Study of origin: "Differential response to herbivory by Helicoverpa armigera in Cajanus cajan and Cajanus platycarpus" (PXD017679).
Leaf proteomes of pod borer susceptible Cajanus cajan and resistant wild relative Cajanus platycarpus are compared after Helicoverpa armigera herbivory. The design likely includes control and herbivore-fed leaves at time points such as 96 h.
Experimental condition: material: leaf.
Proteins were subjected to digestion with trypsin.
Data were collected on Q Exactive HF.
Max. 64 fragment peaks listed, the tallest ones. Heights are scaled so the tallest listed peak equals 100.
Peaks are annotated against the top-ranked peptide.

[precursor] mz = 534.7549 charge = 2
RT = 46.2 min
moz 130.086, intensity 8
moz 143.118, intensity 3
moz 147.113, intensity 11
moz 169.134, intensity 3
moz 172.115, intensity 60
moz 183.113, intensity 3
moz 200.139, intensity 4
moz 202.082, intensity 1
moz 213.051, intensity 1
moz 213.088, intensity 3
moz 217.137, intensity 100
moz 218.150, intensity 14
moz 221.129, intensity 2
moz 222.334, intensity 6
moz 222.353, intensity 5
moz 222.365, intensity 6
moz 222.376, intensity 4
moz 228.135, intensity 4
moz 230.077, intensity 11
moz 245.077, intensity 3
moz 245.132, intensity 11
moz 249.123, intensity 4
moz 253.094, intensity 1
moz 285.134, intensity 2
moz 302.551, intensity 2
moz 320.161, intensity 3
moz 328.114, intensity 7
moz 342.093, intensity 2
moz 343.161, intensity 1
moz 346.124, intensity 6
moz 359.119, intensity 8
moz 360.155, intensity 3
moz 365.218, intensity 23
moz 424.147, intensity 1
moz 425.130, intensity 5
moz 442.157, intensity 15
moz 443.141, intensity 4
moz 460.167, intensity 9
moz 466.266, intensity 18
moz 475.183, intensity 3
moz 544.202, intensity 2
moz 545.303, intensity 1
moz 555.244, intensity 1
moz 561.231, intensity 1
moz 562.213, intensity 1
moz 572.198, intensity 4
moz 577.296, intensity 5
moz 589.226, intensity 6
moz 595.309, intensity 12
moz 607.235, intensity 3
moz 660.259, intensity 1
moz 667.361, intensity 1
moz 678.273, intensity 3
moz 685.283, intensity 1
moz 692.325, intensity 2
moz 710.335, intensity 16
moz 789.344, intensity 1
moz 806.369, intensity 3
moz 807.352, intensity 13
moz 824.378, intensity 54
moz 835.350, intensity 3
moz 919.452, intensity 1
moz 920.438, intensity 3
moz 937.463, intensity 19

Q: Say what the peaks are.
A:
y1 +K 147.11
y2 +A 218.15
y3 +F 365.22
y4 +T 466.27
y5 +E 595.31
y6 +D 710.34
y7 +N 824.38
y8 +L 937.46
b2 +ML 245.13
y1-NH3 130.09
y2-H2O 200.14
y5-H2O 577.30
y6-H2O 692.33
y7-H2O 806.37
y7-NH3 807.35
y8-H2O 919.45
y8-NH3 920.44
a2 217.14
internal ND-CO 202.08
internal TF-CO 221.13
internal LN 228.14
internal ND 230.08
internal DE 245.08
internal TF 249.12
internal TFA 320.16
internal DET-H2O 328.11
internal LND 343.16
internal DET 346.12
internal NDE 359.12
internal NDET 460.17

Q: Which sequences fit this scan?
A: MLNDETFAK
How sure: 0.99